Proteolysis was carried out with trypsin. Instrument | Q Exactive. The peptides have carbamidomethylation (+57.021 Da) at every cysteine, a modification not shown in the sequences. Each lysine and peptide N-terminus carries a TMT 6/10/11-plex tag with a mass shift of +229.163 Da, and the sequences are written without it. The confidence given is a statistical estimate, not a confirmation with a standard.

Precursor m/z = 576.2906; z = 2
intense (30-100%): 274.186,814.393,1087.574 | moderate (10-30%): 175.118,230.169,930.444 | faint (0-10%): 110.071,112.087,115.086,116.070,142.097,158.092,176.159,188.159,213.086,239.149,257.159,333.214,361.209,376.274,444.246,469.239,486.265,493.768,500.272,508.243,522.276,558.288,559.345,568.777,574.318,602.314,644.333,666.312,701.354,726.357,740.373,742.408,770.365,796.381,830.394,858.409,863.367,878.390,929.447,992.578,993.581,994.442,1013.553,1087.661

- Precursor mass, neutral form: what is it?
  The calculation (m/z − 1.00728) × 2 returns 1150.567 Da.

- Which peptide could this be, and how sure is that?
  1. MM(ox)GTPDVR	confident

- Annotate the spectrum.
  m/z 175.118: y1
m/z 274.186: y2
m/z 486.265: y4
m/z 644.333: y6
m/z 361.209: b1
m/z 508.243: b2
m/z 666.312: b4
m/z 878.390: b6
m/z 158.092: y1-17
m/z 257.159: y2-17
m/z 469.239: y4-17
m/z 444.246: b2-64
m/z 602.314: b4-64
m/z 814.393: b6-64
m/z 333.214: a1
m/z 213.086: internal PD
m/z 112.087: imm R-17
m/z 230.169: intact tag

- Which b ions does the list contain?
  b1, b2, b4 and b6.

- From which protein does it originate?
  Large ribosomal subunit protein eL31 (NEMVEDRAFT_v1g235042, A7S786), residues 53 to 60.

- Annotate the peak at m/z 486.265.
  The annotation at m/z 486.265 is y4, which stands for the last 4 residues (PDVR), charge 1+.